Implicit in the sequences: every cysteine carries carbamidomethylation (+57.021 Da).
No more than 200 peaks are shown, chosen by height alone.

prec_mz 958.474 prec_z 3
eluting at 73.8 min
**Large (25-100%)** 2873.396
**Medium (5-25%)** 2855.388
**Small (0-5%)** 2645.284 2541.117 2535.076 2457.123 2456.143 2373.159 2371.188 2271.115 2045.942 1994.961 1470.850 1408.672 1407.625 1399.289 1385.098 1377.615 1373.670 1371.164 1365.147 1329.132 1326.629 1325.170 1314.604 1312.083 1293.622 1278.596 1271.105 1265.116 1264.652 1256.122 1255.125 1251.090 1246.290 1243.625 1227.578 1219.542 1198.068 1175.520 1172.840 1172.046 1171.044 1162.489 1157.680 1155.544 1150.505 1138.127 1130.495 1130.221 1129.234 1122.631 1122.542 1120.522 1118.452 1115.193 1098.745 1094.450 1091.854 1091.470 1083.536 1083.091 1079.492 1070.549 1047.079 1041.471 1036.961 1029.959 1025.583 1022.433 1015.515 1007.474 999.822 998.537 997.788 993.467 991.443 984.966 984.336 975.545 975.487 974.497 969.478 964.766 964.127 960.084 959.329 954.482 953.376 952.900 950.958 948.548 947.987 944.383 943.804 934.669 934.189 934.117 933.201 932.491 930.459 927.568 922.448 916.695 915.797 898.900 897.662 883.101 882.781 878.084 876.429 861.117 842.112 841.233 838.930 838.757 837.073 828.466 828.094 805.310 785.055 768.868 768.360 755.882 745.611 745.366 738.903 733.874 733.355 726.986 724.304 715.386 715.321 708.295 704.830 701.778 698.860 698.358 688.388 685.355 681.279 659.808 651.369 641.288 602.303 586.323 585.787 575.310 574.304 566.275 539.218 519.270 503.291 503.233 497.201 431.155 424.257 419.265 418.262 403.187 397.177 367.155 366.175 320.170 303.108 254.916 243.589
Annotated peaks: 418.262 y(4), 745.366 y(7) +PDD, 1015.515 y(10) +GGR, 768.360 y(15)^2, 2045.942 y(19), 2371.188 y(22) +VLI, 2645.284 y(24) +HH, 366.175 b(3) +EVH, 503.233 b(4) +H, 602.303 b(5) +V, 715.386 b(6) +L, 828.466 b(7) +I, 975.545 b(8) +F, 698.358 b(12)^2, 733.874 b(13)^2 +A, 1171.044 b(21)^2, 2456.143 b(22) +D, 574.304 a(5), 2873.396 p, 419.265 y(4) iso1, 698.860 b(12)^2 iso1, 768.868 y(15)^2 iso1
First choice: EVHHVLIFFTDGAFNMGGRPDDTVAK
Posterior probability: 0.60
Alternatives: none of these 0.40

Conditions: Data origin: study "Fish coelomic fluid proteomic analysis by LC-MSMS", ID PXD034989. Peptides were produced with trypsin as the protease. MS/MS acquired on timsTOF Pro.